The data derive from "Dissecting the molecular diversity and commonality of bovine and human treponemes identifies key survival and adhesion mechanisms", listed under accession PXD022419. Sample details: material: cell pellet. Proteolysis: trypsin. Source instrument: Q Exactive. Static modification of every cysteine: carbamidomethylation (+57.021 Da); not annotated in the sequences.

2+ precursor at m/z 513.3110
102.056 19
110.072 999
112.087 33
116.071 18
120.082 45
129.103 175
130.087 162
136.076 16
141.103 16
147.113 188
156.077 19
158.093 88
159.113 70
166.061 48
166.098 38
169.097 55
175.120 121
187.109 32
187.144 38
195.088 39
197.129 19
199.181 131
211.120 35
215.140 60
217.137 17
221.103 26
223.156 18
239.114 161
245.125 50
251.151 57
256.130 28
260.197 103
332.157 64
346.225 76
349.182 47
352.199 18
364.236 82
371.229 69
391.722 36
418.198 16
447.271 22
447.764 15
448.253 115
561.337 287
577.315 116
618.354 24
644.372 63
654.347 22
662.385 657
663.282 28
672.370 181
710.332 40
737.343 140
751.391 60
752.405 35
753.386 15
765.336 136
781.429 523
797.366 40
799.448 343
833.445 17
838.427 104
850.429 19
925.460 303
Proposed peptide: LIHTIVSSR
Probability: 0.99
Next best: none close
Modified residues: none | Error: +4.4 ppm | Intensity explained: 65% | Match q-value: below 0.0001 | Source protein: Metalloprotease TldD/E C-terminal domain-containing protein (HMPREF9195_00436, A0AA87NSM9) | Residues: 312-320 | Observed mass: 1024.607 Da
Fragment matches: 175.120 -> y1, 349.182 -> y3, 448.253 -> y4, 561.337 -> y5, 662.385 -> y6, 799.448 -> y7, 364.236 -> b3, 158.093 -> y1-17, 245.125 -> y2-17, 332.157 -> y3-17, 644.372 -> y6-18, 781.429 -> y7-18, 447.764 -> y8-18^2+, 346.225 -> b3-18, 447.271 -> b4-18, 199.181 -> a2, 159.113 -> int. VS-28, 169.097 -> int. VS-18, 187.109 -> int. VS, 187.144 -> int. TI-28, 197.129 -> int. TI-18, 211.120 -> int. HT-28, 215.140 -> int. TI, 221.103 -> int. HT-18, 223.156 -> int. IH-28, 239.114 -> int. HT, 251.151 -> int. IH, 352.199 -> int. IHT, 110.072 -> imm(H), 112.087 -> imm(R-17)